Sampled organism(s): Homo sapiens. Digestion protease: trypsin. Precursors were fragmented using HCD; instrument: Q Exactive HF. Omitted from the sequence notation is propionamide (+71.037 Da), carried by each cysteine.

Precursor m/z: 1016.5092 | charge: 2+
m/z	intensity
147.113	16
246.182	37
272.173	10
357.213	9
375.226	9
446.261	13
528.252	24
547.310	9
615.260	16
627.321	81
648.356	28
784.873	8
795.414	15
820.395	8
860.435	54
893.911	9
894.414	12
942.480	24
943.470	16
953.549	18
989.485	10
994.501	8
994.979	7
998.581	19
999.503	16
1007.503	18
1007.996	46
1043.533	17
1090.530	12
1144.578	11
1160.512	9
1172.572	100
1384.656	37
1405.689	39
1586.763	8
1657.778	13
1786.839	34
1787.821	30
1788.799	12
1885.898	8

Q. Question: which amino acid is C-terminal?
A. It is lysine (K).

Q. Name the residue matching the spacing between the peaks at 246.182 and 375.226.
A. The residue matching the gap of 129.044 is glutamate (E), residue mass 129.043.

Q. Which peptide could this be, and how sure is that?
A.
* NRQEVPAFTEPDTTAEVK	99%

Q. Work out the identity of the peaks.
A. 147.113 is y1+; 246.182 is y2+; 375.226 is y3+; 446.261 is y4+; 547.310 is y5+; 648.356 is y6+; 860.435 is y8+; 989.485 is y9+; 1090.530 is y10+; 1405.689 is y13+; 528.252 is b4+; 627.321 is b5+; 795.414 is b7+; 942.480 is b8+; 1043.533 is b9+; 1172.572 is b10+; 1384.656 is b12+; 1586.763 is b14+; 1657.778 is b15+; 1786.839 is b16+; 893.911 is b16++; 1885.898 is b17+; 357.213 is y3-H2O+; 784.873 is b14-H2O++; 820.395 is b15-H2O++; 1144.578 is a10+; 1007.503 is p-H2O++; 1007.996 is p-NH3++; 615.260 is internal PDTTAE; 894.414 is b16++ isotope